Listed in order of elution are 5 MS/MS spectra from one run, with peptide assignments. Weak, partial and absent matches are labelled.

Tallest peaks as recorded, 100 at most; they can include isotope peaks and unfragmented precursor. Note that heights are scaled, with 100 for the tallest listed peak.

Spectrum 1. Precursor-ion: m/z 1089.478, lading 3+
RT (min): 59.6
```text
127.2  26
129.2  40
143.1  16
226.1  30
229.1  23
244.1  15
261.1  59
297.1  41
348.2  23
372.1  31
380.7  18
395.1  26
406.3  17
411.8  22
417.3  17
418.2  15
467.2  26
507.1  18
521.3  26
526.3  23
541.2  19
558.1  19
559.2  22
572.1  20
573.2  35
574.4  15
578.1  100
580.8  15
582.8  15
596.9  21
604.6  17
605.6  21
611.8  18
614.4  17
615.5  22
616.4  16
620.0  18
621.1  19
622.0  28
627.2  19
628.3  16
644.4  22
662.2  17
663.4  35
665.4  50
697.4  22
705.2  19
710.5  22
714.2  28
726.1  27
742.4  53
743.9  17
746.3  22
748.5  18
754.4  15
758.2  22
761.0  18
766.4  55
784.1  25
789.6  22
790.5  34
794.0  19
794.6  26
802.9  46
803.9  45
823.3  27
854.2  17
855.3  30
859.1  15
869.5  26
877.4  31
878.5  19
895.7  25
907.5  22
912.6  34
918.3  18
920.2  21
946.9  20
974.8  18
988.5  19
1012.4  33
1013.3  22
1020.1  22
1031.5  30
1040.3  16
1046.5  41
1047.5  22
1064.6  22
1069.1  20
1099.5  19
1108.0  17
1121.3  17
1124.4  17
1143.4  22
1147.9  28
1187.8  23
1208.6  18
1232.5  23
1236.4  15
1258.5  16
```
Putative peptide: ARS(ph)PLHSNSNNTNNN(deam)GANNSNLQTSGMENK
Confidence: leaning
Lower-ranked matches: ARS(ph)PLHSNSNNTN(deam)NNGANNSNLQTSGMENK - doubtful; ARS(ph)PLHSNSNNTNN(deam)NGANNSNLQTSGMENK - doubtful
Peak identities (best match): 129.2 [y1-H2O] | 261.1 [y2] | 297.1 [b3-H3PO4] | 395.1 [b3] | 521.3 [y4] | 573.2 [b10++] | 578.1 [y5] | 644.4 [b6-H3PO4] | 665.4 [y6] | 742.4 [b6] | 766.4 [y7] | 794.6 [b14++] | 802.9 [b15-H3PO4++] | 1046.5 [b10-H3PO4] | 1047.5 [b10-H3PO4 M+1] | 1208.6 [y11] | 1258.5 [b11]

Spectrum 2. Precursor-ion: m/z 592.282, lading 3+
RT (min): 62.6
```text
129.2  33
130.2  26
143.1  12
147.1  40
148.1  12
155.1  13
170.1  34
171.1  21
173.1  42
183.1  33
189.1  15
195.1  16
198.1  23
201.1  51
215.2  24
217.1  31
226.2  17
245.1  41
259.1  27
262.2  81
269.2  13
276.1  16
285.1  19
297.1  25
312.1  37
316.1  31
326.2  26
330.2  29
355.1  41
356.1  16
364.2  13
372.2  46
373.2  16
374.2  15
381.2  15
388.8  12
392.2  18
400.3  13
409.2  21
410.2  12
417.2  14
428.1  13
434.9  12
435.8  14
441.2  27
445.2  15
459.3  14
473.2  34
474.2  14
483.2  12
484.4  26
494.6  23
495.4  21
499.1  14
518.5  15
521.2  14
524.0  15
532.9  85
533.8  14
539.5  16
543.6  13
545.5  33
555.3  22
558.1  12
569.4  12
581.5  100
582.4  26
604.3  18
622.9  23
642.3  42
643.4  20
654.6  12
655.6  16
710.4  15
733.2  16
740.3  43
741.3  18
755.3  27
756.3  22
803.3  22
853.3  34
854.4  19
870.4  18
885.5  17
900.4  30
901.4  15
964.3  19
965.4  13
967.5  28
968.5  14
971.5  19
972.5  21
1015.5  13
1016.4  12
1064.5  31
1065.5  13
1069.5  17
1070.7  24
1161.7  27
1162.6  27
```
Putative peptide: DNT(ph)LC(cam)AVIPVSVYDK with an M+1 precursor
Confidence: doubtful
Peak identities: 129.2 [y1-H2O] | 147.1 [y1] | 262.2 [y2] | 532.9 [b9++] | 710.4 [y6] | 755.3 [b6] | 967.5 [b8] | 968.5 [b8 M+1] | 1064.5 [b9] | 1065.5 [b9 M+1]

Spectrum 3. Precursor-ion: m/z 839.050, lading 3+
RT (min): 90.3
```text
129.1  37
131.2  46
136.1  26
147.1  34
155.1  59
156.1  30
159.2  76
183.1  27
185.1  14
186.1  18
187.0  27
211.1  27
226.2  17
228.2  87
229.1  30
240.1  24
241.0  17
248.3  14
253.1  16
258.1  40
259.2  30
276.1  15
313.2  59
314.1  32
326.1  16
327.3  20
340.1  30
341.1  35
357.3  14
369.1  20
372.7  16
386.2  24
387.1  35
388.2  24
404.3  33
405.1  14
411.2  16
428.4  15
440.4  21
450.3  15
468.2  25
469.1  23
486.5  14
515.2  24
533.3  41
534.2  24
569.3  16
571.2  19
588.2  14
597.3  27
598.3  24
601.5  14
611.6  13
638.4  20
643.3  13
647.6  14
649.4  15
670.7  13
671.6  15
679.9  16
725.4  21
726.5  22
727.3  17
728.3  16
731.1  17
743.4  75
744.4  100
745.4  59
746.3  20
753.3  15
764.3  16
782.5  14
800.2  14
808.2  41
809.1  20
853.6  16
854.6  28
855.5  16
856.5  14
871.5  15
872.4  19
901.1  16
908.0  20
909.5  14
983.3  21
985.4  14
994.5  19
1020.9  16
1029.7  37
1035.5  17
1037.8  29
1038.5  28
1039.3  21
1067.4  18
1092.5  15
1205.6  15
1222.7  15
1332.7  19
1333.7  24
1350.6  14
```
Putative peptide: no reliable match

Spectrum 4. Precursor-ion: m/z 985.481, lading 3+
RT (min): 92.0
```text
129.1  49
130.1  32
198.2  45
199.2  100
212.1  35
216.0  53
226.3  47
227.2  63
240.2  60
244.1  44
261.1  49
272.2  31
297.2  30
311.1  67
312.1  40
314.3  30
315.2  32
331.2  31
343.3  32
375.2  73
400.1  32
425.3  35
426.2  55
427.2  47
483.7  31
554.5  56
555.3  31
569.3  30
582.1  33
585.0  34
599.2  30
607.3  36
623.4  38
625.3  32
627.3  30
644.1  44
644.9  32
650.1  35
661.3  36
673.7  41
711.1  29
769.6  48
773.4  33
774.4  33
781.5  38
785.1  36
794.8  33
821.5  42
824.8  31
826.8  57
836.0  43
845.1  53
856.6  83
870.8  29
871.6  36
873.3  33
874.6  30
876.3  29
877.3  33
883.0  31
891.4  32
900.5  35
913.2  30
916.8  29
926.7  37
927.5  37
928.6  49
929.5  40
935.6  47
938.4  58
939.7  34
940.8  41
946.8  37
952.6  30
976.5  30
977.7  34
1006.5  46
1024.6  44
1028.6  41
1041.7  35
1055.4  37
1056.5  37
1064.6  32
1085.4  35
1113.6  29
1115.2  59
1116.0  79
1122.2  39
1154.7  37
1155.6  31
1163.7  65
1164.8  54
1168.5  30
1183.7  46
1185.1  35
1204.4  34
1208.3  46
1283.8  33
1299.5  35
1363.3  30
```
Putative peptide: LISQAWETRSQFHSQS(ph)NVLNTANNK with an M+1 precursor
Confidence: doubtful
Lower-ranked matches: LISQAWETRSQFHS(ph)QSNVLNTANNK with an M+1 precursor - doubtful; LISQAWETRS(ph)QFHSQSNVLNTANNK with an M+1 precursor - doubtful; LISQAWET(ph)RSQFHSQSNVLNTANNK with an M+1 precursor - doubtful
The site of the modification is ambiguous.
Peak identities (best match): 199.2 [a2] | 227.2 [b2] | 261.1 [y2] | 297.2 [b3-NH3] | 314.3 [b3] | 375.2 [y3] | 661.3 [y6] | 873.3 [y8] | 891.4 [y15++] | 900.5 [b15++] | 952.6 [p-H3PO4+++] | 1204.4 [b20++]

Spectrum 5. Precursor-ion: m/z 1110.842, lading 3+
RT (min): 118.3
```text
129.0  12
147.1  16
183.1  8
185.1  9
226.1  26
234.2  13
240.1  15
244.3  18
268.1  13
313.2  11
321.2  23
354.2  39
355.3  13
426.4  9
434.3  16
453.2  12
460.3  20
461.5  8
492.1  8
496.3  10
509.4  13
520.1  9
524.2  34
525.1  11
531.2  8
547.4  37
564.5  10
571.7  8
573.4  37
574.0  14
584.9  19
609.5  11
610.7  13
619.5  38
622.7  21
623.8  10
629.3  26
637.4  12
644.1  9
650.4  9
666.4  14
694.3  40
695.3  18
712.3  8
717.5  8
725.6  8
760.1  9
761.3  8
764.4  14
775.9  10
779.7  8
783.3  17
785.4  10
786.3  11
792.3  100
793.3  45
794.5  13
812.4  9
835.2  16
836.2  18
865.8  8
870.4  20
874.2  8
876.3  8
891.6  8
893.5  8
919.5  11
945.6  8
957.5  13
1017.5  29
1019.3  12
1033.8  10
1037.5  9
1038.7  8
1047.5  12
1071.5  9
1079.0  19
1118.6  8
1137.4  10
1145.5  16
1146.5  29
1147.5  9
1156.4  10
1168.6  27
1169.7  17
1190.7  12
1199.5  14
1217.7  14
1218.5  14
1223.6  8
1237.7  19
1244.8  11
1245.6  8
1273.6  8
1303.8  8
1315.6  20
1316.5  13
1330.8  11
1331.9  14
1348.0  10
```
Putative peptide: RSS(ph)FAYPQQVAIT(ph)TTPSS(ph)PNSSHVLLSSK
Confidence: tentative
Lower-ranked matches: RSS(ph)FAYPQQVAITTTPS(ph)S(ph)PNSSHVLLSSK - doubtful; RSS(ph)FAYPQQVAIT(ph)TTPS(ph)SPNSSHVLLSSK - doubtful; RS(ph)SFAYPQQVAIT(ph)TTPS(ph)SPNSSHVLLSSK - doubtful
The site of the modification is ambiguous.
Species: Saccharomyces cerevisiae
Peak identities (best match): 129.0 [a1 or y1-H2O] | 147.1 [y1] | 226.1 [b2-H2O] | 234.2 [y2] | 244.3 [b2] | 313.2 [b3-H3PO4] | 321.2 [y3] | 434.3 [y4] | 460.3 [b4-H3PO4 or b8-H3PO4++] | 509.4 [b8++] | 524.2 [b9-H3PO4++] | 531.2 [b5-H3PO4] | 547.4 [y5] | 573.4 [b9++] | 574.0 [b10-H3PO4++] | 584.9 [y11++] | 609.5 [b11-H3PO4++] | 619.5 [y12-H3PO4++] | 629.3 [b5] | 694.3 [b6-H3PO4] | 695.3 [b6-H3PO4 M+1] | 792.3 [b6] | 793.3 [b6 M+1] | 812.4 [y16-H3PO4++] | 870.4 [y8] | 919.5 [b8-H3PO4] | 957.5 [y9] | 1017.5 [b8] | 1047.5 [b9-H3PO4] | 1071.5 [y10] | 1145.5 [b9] | 1146.5 [b10-H3PO4] | 1147.5 [b10-H3PO4 M+1] | 1168.6 [y11] | 1169.7 [y11 M+1] | 1217.7 [b11-H3PO4] | 1237.7 [y12-H3PO4] | 1315.6 [b11] | 1316.5 [b11 M+1] | 1330.8 [b12-H3PO4]

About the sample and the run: The origin of the sample is Saccharomyces cerevisiae. Enzyme: trypsin. Acquired on Orbitrap Fusion Lumos. Low-resolution MS/MS; allow 0.5 m/z on fragment masses.